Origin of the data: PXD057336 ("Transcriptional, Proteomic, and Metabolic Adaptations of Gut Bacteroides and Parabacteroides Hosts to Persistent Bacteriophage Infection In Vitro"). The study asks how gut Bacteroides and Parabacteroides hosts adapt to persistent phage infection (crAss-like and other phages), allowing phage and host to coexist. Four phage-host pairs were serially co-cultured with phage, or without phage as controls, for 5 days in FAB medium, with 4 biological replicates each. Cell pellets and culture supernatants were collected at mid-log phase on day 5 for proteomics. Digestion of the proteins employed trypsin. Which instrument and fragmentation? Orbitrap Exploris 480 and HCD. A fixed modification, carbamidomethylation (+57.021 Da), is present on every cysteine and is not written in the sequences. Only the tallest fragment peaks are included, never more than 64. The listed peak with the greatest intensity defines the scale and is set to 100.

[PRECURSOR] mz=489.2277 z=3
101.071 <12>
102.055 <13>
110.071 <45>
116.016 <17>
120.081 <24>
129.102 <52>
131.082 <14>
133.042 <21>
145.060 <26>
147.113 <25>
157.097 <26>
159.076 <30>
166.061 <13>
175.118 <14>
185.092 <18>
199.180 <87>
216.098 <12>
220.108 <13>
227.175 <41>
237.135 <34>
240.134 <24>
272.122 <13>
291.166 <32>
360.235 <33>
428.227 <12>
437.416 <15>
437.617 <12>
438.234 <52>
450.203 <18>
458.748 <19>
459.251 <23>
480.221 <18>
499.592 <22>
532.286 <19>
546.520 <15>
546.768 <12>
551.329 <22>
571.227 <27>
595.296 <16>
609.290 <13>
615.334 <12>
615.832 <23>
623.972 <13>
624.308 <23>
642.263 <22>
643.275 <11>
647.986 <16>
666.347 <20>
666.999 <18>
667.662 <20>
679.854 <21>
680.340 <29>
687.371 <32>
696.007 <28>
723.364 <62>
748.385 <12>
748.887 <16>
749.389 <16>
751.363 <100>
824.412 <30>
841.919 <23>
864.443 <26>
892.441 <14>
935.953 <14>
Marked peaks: imm H (110.071), imm F (120.081), y1-H2O (129.102), imm C(cam) (133.042), y1 (147.113), b2 (237.135), y3 (291.166), y4 (438.234), b5 (571.227), b6 (642.263), y6 (666.347), y7 (723.364), y8 (824.412)
Call: VHSSCATGDIFGSK - 99%
Molecular formula: C61H96N18O22S | Calculated mass: 1464.6667 Da | Error: -3.7 ppm | From protein: Riboflavin biosynthesis protein RibBA (ribBA, A0A6N2X9U1) | Species: Bacteroides intestinalis | Order taken from the database: V1-H2, S3-C5, D9-I10, G12-S13